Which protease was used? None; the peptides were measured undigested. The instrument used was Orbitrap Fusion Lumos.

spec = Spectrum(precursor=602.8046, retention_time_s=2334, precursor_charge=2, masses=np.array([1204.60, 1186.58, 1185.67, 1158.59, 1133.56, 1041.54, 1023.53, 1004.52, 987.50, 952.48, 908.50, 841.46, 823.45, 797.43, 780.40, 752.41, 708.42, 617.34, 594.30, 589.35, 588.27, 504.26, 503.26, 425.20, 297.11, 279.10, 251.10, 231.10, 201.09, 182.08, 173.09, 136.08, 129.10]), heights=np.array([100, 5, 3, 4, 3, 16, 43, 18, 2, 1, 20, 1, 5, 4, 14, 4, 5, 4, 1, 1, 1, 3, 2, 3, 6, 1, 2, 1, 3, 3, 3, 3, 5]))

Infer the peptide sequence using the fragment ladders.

From precursor m/z 602.8046 and charge 2+, the neutral mass comes to 1203.595 Da.

y ladder, read from the C-terminal end, beginning with water plus a proton (19.018):
y1 182.08: +163.06 = Y
y2 297.11: +115.03 = D
y3 425.20: +128.09 = K
y4 588.27: +163.07 = Y
y? 1004.52: +416.25 = residues left unassigned
y? 1133.56: +129.04 = E
Taking the last y ion from MH+ leaves 71.04 = A

b ladder from the N-terminus, baseline proton = 1.007:
b2 201.09: +200.08 = a gap consistent with A + E
b4 504.26: +303.17 = a gap consistent with F + R
b5 617.34: +113.08 = L/I
b6 780.40: +163.06 = Y
b7 908.50: +128.10 = K
b8 1023.53: +115.03 = D
From the last b ion to the whole peptide (MH+, less water): 163.06 = Y

So far the sequence reads AE{303.17}LYKDY, with masses in place of the unread parts. Mass does not tell L from I, so L stands for either.

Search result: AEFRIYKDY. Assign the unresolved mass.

303.17 = FR (calculated 303.170)
The peptide's calculated mass is 1203.592 Da.

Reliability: almost certain
Peak assignments:
| m/z | ion |
|---|---|
| 1204.60 | parent |
| 1023.53 | b8 |
| 908.50 | b7 |
| 1004.52 | y7 |
| 780.40 | b6 |
| 297.11 | y2 |
| 752.41 | a6 |
| 617.34 | b5 |
| 173.09 | a2 |
| 425.20 | y3 |
| 1133.56 | y8 |
| 136.08 | immonium Y |
| 504.26 | b4 |
| 201.09 | b2 |
| 182.08 | y1 |
| 503.26 | b8-H2O^2 |
| 987.50 | y7-NH3 |
| 279.10 | y2-H2O |
| 588.27 | y4 |
| 589.35 | a5 |